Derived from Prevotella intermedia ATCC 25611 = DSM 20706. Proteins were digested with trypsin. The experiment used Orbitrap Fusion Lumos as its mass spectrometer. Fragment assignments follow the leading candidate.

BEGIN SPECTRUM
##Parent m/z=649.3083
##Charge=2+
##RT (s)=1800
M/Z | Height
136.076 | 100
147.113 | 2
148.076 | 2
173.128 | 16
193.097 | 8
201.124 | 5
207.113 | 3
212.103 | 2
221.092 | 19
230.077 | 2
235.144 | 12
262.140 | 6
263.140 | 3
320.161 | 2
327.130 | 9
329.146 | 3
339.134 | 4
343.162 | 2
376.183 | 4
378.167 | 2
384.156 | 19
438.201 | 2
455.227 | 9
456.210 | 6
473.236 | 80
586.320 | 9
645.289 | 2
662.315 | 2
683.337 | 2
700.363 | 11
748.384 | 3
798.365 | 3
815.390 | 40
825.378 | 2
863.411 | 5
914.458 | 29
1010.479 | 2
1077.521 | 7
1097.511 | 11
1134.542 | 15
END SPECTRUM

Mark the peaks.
{"y1": 147.113, "y2": 262.140, "y3": 376.183, "y4": 473.236, "y5": 586.320, "y6": 700.363, "y7": 815.390, "y8": 914.458, "y9": 1077.521, "y10": 1134.542, "b2": 221.092, "b3": 384.156, "b7": 825.378, "y4-H2O": 455.227, "y4-NH3": 456.210, "y6-NH3": 683.337, "y7-NH3": 798.365, "a2": 193.097, "internal PN": 212.103, "internal DN": 230.077, "internal YV-CO": 235.144, "internal YV": 263.140, "internal GYV": 320.161, "internal PND": 327.130, "internal VDN": 329.146, "internal DNL": 343.162, "internal YVD": 378.167, "imm. Y": 136.076}

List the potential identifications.
YGYVDNLPNDK (confidence 99%)
Further peaks fit a co-eluting peptide: TVSFDGTNSLEK, 2+, precursor 649.32. Ions: b2 201.124, y7 748.384, y8 863.411, y9 1010.479, y10 1097.511